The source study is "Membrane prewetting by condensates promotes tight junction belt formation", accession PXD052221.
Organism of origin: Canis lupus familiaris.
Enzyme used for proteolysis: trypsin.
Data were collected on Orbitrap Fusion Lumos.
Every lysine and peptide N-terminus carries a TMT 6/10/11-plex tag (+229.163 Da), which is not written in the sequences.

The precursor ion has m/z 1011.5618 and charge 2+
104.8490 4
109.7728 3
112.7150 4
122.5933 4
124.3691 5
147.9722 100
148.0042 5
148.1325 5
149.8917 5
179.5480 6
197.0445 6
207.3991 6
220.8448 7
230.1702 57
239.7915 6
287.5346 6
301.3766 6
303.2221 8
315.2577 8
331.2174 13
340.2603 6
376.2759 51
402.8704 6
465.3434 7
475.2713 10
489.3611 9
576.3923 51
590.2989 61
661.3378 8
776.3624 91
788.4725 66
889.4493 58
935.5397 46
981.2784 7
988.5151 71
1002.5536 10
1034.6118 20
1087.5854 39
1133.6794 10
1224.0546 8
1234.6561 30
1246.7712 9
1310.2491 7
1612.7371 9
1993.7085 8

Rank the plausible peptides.
TGSDADLVVFPDSLK, 99%

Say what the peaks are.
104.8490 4 unassigned
109.7728 3 unassigned
112.7150 4 unassigned
122.5933 4 unassigned
124.3691 5 unassigned
147.9722 100 unassigned
148.0042 5 unassigned
148.1325 5 unassigned
149.8917 5 unassigned
179.5480 6 unassigned
197.0445 6 unassigned
207.3991 6 unassigned
220.8448 7 unassigned
230.1702 57 cleaved tag
239.7915 6 unassigned
287.5346 6 unassigned
301.3766 6 unassigned
303.2221 8 a1
315.2577 8 unassigned
331.2174 13 b1
340.2603 6 unassigned
376.2759 51 y1
402.8704 6 unassigned
465.3434 7 unassigned
475.2713 10 b3
489.3611 9 y2
576.3923 51 y3
590.2989 61 b4
661.3378 8 b5
776.3624 91 b6
788.4725 66 y5
889.4493 58 b7
935.5397 46 y6
981.2784 7 unassigned
988.5151 71 b8
1002.5536 10 prec-H2O^2
1034.6118 20 y7
1087.5854 39 b9
1133.6794 10 y8
1224.0546 8 unassigned
1234.6561 30 b10
1246.7712 9 y9
1310.2491 7 unassigned
1612.7371 9 unassigned
1993.7085 8 unassigned

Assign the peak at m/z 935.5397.
mz=935.5397; ion=y6; description=the last 6 residues (FPDSLK), charge 1+

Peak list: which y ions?
y1, y2, y3, y5, y6, y7, y8 and y9.